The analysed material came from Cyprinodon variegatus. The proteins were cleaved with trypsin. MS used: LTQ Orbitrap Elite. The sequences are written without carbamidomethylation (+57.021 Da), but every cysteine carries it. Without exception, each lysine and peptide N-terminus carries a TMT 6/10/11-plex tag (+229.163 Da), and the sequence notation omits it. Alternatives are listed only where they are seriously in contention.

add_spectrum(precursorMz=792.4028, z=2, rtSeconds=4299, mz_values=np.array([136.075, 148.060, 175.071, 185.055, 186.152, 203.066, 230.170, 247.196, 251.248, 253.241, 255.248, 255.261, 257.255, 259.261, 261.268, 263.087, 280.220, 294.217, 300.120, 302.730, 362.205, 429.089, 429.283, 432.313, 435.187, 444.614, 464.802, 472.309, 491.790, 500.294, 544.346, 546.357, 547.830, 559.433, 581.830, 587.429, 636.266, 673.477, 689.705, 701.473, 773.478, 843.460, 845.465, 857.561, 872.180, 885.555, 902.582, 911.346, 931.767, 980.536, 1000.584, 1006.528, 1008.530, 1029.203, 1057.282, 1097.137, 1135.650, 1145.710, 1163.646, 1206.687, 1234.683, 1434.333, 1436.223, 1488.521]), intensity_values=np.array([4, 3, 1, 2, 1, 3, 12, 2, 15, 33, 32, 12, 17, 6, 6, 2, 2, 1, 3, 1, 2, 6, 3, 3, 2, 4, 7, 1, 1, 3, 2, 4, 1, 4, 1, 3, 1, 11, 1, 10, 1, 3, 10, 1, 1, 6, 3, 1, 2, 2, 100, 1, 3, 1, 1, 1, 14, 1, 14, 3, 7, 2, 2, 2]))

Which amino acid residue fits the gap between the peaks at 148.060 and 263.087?
The spacing of 115.027 matches aspartate (D), whose residue mass is 115.027.

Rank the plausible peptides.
{"KNPSDYASDE": 0.99}

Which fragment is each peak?
148.060,y1
263.087,y2
587.429,b1
701.473,b2
885.555,b4
1000.584,b5
1163.646,b6
1234.683,b7
491.790,b5-H2O^2
559.433,a1
673.477,a2
857.561,a4
1135.650,a6
1206.687,a7
175.071,internal SD-CO
185.055,internal SD-H2O
203.066,internal SD
300.120,internal PSD
136.075,Imm-Y
230.170,tag ion

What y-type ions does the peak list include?
y1 and y2.

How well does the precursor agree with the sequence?
Expected m/z 792.4013; deviation +1.9 ppm.

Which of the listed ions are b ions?
b1, b2, b4, b5, b6 and b7.

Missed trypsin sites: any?
The number of missed sites is 1: after K1.